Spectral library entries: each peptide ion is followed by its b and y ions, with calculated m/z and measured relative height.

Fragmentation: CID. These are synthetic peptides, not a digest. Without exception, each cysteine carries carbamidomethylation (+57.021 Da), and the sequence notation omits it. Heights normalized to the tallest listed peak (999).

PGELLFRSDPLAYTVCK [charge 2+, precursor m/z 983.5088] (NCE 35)
307.143  110 y2
397.208  50 b4
406.212  70 y3
507.260  170 y4
508.264  80 b9++
510.292  30 b5
613.332  30 b11++
648.851  50 b12++
657.361  20 b6
670.323  130 y5
728.866  20 y12++
730.383  80 b13++
741.360  100 y6
785.408  20 y13++
813.462  70 b7
830.441  20 b15++
841.950  40 y14++
854.444  30 y7
900.494  40 b8
906.472  30 y15++
910.456  20 b16++
934.982  60 y16++
951.497  729 y8
1015.521  999 b9
1066.524  20 y9
1112.573  10 b10
1153.556  20 y10
1225.658  90 b11
1296.695  170 b12
1309.657  20 y11
1456.725  20 y12
1459.758  100 b13
1560.806  20 b14
1659.874  80 b15

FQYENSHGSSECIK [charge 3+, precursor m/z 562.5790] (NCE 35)
276.134  150 b2
439.198  20 b3
453.691  10 b7++
459.211  20 y8++
502.727  20 y9++
624.270  100 y11++
636.302  10 y5
705.801  999 y12++
713.770  10 b12++
723.334  20 y6
770.312  70 b13++
780.356  40 y7

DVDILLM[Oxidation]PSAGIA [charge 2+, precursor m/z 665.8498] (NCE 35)
215.103  10 b2
330.130  100 b3
331.198  10 y4
418.230  30 y5
443.214  180 b4
515.282  999 y6
556.298  380 b5
669.382  20 b6
775.402  170 y8
816.417  999 b7
888.486  190 y9
1000.502  10 b9
1001.570  20 y10
1071.539  30 b10
1128.561  140 b11